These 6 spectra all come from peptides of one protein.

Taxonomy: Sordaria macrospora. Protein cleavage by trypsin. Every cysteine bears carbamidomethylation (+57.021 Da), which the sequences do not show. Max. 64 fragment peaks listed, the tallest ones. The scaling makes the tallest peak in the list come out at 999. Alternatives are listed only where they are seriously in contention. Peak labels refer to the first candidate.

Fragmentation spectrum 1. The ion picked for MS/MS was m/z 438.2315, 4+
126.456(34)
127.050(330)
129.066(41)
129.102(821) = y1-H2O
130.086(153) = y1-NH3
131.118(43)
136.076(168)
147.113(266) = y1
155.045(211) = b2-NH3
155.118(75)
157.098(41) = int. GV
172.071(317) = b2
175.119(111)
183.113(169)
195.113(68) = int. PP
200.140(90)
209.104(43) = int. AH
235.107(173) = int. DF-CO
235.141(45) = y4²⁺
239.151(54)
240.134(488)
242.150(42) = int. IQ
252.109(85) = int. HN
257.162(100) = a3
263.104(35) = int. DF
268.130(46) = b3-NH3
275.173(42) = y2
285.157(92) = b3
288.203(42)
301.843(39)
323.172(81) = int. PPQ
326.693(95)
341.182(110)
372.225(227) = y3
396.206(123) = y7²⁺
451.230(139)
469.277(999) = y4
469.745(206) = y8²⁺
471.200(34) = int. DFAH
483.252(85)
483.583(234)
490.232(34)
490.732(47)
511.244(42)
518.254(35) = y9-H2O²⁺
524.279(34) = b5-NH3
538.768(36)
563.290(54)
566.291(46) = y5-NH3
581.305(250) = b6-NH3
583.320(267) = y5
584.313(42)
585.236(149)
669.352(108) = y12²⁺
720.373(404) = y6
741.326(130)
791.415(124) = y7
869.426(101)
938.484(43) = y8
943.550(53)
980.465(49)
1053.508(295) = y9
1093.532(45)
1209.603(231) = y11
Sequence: GNIQKGVDFAHNPPQK, near certain, 99%

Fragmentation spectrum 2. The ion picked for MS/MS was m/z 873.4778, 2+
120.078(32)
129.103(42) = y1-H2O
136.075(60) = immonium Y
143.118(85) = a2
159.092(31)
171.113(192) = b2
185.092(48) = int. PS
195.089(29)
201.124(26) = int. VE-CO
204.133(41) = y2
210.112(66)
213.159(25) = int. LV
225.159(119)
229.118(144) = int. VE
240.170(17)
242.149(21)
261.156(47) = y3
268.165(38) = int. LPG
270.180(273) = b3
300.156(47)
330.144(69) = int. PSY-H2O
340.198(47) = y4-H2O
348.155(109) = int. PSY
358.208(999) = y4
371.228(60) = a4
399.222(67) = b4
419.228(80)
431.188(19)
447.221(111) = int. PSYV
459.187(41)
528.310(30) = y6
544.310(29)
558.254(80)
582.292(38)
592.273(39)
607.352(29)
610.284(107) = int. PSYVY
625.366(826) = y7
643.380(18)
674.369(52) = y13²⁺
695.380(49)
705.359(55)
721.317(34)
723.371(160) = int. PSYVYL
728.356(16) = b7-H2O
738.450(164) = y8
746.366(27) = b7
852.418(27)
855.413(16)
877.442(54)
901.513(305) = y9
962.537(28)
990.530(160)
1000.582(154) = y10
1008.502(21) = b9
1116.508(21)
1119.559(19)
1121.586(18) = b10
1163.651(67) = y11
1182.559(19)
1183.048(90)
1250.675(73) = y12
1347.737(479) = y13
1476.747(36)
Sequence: GLVEPSYVYLPGIPGGK, near certain, 99%

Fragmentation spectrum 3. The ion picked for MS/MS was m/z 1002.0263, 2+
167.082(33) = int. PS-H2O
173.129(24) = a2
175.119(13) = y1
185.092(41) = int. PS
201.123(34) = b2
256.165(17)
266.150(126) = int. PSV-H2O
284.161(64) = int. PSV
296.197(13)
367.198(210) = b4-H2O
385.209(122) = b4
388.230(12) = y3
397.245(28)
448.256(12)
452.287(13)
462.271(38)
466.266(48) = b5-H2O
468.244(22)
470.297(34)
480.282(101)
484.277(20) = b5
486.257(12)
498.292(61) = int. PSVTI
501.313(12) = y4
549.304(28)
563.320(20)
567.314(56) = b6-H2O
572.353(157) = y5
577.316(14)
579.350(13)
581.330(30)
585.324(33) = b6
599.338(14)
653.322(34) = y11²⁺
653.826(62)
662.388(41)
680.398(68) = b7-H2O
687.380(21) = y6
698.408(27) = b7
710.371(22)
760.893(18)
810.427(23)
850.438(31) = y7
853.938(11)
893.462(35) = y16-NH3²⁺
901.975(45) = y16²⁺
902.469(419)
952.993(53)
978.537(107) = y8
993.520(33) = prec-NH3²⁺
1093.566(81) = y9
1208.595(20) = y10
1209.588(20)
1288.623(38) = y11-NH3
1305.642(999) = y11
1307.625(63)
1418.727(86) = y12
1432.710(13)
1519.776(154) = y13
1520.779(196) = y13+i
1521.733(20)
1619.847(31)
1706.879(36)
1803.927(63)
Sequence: VTPSVTIPDDKYDALVNR, near certain, 99%

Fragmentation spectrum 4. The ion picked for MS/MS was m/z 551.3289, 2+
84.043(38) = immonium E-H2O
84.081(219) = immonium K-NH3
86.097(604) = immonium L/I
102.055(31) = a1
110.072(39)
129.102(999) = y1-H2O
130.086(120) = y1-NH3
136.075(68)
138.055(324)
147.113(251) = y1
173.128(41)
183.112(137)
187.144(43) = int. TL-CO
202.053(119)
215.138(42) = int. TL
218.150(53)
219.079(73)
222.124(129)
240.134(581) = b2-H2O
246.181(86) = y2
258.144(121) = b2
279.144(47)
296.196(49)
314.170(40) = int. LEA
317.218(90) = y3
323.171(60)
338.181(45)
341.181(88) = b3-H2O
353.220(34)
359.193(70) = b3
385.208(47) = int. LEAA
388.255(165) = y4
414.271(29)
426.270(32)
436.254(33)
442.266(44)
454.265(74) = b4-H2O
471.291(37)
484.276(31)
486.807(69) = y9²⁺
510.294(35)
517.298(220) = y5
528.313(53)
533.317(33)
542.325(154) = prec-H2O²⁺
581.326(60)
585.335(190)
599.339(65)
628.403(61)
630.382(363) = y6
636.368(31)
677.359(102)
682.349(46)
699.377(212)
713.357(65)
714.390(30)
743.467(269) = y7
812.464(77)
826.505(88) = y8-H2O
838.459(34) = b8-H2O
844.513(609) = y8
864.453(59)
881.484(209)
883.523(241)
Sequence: EKTLLEAAVK, near certain, 99%

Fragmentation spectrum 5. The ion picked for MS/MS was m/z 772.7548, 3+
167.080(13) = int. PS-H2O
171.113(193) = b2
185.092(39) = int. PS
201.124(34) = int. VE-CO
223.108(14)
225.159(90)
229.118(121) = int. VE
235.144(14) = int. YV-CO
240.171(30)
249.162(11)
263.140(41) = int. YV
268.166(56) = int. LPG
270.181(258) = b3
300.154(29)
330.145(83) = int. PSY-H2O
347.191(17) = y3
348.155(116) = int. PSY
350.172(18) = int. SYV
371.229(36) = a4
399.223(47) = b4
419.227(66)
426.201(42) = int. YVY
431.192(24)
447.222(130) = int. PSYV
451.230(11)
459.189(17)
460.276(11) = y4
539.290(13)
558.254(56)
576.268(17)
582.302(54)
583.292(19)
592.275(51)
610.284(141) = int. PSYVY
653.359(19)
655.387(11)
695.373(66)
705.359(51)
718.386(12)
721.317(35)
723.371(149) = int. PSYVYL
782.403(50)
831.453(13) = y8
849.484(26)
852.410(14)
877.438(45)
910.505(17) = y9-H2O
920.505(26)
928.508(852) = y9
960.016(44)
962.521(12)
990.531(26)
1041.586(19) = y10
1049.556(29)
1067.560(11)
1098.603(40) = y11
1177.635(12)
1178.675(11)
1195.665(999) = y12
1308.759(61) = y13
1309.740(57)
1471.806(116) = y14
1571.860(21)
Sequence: GLVEPSYVYLPGIPGGKEIAEK, near certain, 99%

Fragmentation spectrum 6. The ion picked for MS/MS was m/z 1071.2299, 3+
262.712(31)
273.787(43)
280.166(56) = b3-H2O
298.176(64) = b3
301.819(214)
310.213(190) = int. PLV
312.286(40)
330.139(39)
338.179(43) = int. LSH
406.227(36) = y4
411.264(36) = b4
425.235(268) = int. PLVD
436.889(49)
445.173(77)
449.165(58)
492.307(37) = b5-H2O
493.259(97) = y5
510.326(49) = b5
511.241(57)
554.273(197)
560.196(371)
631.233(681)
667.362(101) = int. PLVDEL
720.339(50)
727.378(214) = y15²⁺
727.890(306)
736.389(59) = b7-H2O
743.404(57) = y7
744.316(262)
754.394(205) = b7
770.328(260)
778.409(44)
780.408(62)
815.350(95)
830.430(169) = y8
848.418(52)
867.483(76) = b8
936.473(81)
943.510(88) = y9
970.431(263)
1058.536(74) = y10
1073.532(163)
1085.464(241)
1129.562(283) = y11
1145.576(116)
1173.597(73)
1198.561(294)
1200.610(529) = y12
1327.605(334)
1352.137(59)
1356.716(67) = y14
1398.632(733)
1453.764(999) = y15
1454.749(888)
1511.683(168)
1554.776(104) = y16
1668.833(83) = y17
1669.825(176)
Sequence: LSPLVDELSLYDVVNTPGVAADLSHISSTAK, near certain, 99%

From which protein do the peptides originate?
Malate dehydrogenase (SMACR_07106, A0A8S8ZPP0).

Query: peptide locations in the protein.
LSPLVDELSLYDVVNTPGVAADLSHISSTAK (23-53), VTPSVTIPDDKYDALVNR (191-208), GLVEPSYVYLPGIPGGK (250-266), GLVEPSYVYLPGIPGGKEIAEK (250-271), EKTLLEAAVK (302-311), GNIQKGVDFAHNPPQK (315-330).

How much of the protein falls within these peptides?
97 of 331 amino acid residues (29%).